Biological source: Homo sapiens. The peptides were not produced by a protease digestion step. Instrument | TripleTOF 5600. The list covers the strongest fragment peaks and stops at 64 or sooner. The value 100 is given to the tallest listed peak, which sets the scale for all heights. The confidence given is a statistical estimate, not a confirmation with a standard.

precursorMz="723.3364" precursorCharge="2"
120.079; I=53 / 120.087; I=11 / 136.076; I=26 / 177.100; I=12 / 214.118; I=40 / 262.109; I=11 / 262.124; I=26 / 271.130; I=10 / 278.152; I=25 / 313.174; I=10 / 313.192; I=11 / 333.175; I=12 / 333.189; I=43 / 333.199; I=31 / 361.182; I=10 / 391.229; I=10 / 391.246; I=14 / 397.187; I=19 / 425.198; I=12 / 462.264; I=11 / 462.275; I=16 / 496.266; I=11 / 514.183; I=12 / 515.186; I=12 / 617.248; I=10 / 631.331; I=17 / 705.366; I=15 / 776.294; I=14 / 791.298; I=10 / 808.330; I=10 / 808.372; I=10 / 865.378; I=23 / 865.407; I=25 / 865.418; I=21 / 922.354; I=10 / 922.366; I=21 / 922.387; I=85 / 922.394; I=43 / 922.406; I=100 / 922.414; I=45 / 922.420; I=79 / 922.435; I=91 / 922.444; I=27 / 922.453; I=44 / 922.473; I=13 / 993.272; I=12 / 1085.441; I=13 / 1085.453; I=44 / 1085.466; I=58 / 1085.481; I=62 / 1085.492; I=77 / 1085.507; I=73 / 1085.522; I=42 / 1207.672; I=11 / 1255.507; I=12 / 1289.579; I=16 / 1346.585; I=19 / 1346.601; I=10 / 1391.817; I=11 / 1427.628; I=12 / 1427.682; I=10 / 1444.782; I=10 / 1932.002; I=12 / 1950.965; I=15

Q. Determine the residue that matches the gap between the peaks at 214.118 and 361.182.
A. Spacing 147.064 -> phenylalanine (F), residue mass 147.068.

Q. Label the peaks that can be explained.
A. 278.15 y2 +MK, 391.23 y3 +L, 462.28 y4 +A, 705.37 y6 +NE, 808.37 y7 +C, 865.38 y8 +G, 922.41 y9 +G, 1085.48 y10 +Y, 1289.58 y12 +GF, 1346.59 y13 +G, 214.12 b3 +VGG, 361.18 b4 +F, 333.19 a4, 120.08 immonium F, 136.08 immonium Y

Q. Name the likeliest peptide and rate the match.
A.
1. VGGFYGGCNEALMK | secure

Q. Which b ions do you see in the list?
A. b3 and b4.

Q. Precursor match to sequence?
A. Theoretical m/z 723.3312; mass error +7.1 ppm.